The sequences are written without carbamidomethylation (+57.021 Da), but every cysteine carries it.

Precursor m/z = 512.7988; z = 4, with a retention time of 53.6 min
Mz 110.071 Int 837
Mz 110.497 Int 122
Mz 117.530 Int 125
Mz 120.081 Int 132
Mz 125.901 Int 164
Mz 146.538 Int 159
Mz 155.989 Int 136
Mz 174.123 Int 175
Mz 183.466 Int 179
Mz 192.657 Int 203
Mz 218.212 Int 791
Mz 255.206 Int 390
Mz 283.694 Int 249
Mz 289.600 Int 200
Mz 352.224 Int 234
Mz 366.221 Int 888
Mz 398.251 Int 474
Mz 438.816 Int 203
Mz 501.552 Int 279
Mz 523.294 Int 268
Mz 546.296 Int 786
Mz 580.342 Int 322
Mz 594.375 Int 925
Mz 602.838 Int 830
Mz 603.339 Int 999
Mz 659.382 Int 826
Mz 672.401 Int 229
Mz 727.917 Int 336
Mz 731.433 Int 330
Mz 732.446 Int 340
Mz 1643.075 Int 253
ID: RIQPVHILTS(+27.99)VSSLRGTR (prob. 10%) or RIQPVHILTSVS(+27.99)SLRGTR (prob. 10%) or RIQPVHILTSVSS(+27.99)LRGTR (prob. 10%) or RIQPVHILT(+27.99)SVSSLRGTR (prob. 5%)
Positional isomers that this scan does not fully resolve.
Precursor neutral mass: 2047.166 Da
Peak identities for the first candidate:
110.07  immonium H
366.22  b6(2+)
398.25  b3
546.30  y10(2+)
594.38  b5
602.84  y11(2+)
603.34  y11(2+) 13C
659.38  y12(2+)
727.92  y13(2+)
731.43  b6

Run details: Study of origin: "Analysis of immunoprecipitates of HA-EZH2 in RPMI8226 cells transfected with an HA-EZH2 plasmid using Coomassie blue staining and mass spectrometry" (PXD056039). The specimen is from Homo sapiens. Sample details: strain: RPMI8226; material: myeloma cell line immunoprecipitate; genotype: transfected with HA-EZH2 plasmid; treatment: anti-HA immunoprecipitation (bait HA-EZH2); extract: anti-HA immunoprecipitate, SDS-PAGE gel band, trypsin digest. Protease for the digest: trypsin. Instrument: LTQ Orbitrap, HCD.